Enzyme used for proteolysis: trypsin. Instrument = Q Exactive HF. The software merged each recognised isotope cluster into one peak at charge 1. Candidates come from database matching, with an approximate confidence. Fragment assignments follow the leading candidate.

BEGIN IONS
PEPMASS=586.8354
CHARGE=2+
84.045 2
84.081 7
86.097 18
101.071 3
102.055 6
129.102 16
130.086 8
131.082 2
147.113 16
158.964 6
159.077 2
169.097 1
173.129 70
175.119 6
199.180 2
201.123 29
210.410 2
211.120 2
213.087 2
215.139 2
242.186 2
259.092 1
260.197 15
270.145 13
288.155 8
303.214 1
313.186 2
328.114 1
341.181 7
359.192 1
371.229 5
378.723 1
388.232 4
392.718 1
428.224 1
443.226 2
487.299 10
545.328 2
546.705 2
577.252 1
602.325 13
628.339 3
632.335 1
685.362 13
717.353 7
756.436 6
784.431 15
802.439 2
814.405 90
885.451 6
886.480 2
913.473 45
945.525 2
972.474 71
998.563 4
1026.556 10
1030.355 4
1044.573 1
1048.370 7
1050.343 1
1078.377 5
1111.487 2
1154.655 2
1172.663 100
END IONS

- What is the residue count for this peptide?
  It contains 11 residues.

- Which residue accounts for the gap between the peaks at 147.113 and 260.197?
  The match is leucine or isoleucine (L/I): gap 113.084, residue mass 113.084.

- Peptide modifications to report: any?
  No modifications to list.

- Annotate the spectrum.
  147.113 → y1 +K
260.197 → y2 +L
545.328 → y5 +GVE
945.525 → y9
428.224 → b4
628.339 → b6 +SL
685.362 → b7 +G
784.431 → b8 +V
392.718 → b8^2
913.473 → b9 +E
1026.556 → b10 +L
129.102 → y1-H2O
130.086 → y1-NH3
242.186 → y2-H2O
371.229 → y3-H2O
211.120 → b2-NH3
756.436 → a8
998.563 → a10
1172.663 → parent
84.045 → imm. E-H2O
84.081 → imm. K-NH3
86.097 → imm. L/I
102.055 → imm. E

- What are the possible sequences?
  ARAESLGVELK - confident, 99%

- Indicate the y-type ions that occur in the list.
  y1, y2, y5 and y9.